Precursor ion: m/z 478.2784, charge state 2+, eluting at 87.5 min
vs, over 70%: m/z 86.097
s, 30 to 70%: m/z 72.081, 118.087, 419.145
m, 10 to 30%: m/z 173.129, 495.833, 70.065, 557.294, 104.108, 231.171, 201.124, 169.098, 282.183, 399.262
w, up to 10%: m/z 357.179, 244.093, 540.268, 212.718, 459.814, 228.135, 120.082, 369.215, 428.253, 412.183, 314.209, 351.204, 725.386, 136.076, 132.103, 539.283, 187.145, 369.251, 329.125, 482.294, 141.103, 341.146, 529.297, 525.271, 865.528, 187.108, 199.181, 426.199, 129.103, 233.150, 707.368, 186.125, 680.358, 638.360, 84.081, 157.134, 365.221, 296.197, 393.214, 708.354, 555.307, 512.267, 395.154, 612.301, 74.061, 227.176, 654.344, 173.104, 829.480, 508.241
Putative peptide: SLLNEPALV
Est. probability: 99%
Modifications: none
Chemical formula: C43H74N10O14
Bonds covered: 7 of 8
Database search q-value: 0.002
From protein: TBC1 domain family member 8B (TBC1D8B, Q0IIM8)
Position in protein: 1085-1093
Organism: Homo sapiens
Precursor neutral mass: 954.542 Da
Annotated peaks: 118.087 y1+ +V; 231.171 y2+ +L; 399.262 y4+ +PA; 201.124 b2+ +SL; 314.209 b3+ +L; 428.253 b4+ +N; 557.294 b5+ +E; 654.344 b6+ +P; 725.386 b7+ +A; 296.197 b3-H2O+; 539.283 b5-H2O+; 540.268 b5-NH3+; 707.368 b7-H2O+; 708.354 b7-NH3+; 173.129 a2+; 529.297 a5+; 141.103 int PA-CO; 169.098 int PA; 199.181 int LL-CO; 227.176 int LL; 228.135 int LN; 244.093 int NE; 282.183 int PAL; 341.146 int NEP; 357.179 int LNE; 412.183 int NEPA; 70.065 imm. P; 72.081 imm. V; 86.097 imm. L/I

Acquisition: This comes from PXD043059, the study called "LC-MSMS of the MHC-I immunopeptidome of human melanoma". Sample organism: Homo sapiens. Recorded for this sample: extract: MHC class I immunoprecipitated peptides. Measurement was carried out with no protease digestion. Acquisition instrument: orbitrap.